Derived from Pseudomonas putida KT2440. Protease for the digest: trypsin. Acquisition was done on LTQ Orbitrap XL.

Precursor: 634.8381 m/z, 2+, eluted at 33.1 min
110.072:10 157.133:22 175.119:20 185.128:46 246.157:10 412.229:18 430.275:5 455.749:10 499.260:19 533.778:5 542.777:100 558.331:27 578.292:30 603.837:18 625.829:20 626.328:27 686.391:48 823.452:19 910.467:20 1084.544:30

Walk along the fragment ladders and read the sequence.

The precursor is at m/z 634.8381, its charge is 2+, and its neutral mass is 1267.662 Da.

y series from the C-terminal end, starting value H2O + H+ (19.018):
y1 175.119: +156.101 = R
y2 246.157: +71.038 = A
y4 430.275: +184.118 = a gap, perhaps A + L/I
y5 558.331: +128.056 = Q
y6 686.391: +128.060 = Q
y7 823.452: +137.061 = H
y? 1084.544: +261.092 = a gap, perhaps C(+57.02) + T, or F + N, or M(+15.99) + N
Gap between the last y ion and the whole peptide (MH+): 184.12 = a gap, perhaps A + L/I

Result: <184.12><261.092>HQQ<184.118>AR, incomplete where a mass is shown.

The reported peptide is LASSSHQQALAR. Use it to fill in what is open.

Gap 184.12 -> LA (184.121)
Gap 261.092 -> SSS (261.096)
Gap 184.118 -> AL (184.121)
Whole peptide: calculated 1267.663 Da, measured 1267.662.

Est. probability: 99%
Peaks accounted for:
110.072: imm(H)
157.133: a2
175.119: y1
185.128: b2
246.157: y2
412.229: y7++
430.275: y4
455.749: y8++
499.260: y9++
533.778: y10-H2O++
542.777: y10++
558.331: y5
578.292: y11++
625.829: parent-H2O++
626.328: parent-NH3++
686.391: y6
823.452: y7
1084.544: y10